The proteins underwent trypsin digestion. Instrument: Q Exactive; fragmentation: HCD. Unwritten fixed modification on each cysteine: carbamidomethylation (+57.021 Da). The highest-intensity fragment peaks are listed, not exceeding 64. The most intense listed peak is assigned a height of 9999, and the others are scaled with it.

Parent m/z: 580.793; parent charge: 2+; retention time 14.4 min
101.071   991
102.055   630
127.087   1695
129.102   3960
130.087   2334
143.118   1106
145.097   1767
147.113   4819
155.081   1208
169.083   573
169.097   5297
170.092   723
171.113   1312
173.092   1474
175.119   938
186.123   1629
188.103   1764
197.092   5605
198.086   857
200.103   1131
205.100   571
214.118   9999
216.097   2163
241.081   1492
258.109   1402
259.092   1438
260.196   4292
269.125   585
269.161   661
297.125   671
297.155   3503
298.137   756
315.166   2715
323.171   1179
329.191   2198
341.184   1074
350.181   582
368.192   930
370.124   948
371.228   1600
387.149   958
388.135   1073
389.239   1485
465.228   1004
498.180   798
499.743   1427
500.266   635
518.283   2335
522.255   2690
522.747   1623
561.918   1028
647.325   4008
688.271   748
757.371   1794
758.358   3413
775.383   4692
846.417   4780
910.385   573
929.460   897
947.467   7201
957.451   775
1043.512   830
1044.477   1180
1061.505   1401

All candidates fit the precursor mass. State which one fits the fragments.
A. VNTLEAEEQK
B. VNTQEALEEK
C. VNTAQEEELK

Candidate C: VNTAQEEELK. Count the b and y ions that match: 7 for A, 7 for B and 11 for C.

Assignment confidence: secure
Peak annotations: y1 = 147.11, y2 = 260.20, y3 = 389.24, y4 = 518.28, y5 = 647.33, y6 = 775.38, y7 = 846.42, y8 = 947.47, y9 = 1061.51, b2 = 214.12, b3 = 315.17, y1-H2O = 129.10, y1-NH3 = 130.09, y3-H2O = 371.23, y4-H2O = 500.27, y6-H2O = 757.37, y6-NH3 = 758.36, y8-H2O = 929.46, y8-H2O²⁺ = 465.23, y9-NH3 = 1044.48, y9-H2O²⁺ = 522.26, y9-NH3²⁺ = 522.75, b2-NH3 = 197.09, b3-H2O = 297.16, b3-NH3 = 298.14, b4-H2O = 368.19, a2 = 186.12, internal-TA-CO = 145.10, internal-TA-H2O = 155.08, internal-TA = 173.09, internal-NT-CO = 188.10, internal-NT-H2O = 198.09, internal-AQ = 200.10, internal-NT = 216.10, internal-EE-H2O = 241.08, internal-QE = 258.11, internal-EE = 259.09, internal-EEE-H2O = 370.12, internal-QEE = 387.15, internal-EEE = 388.14, imm Q = 101.07, imm E = 102.06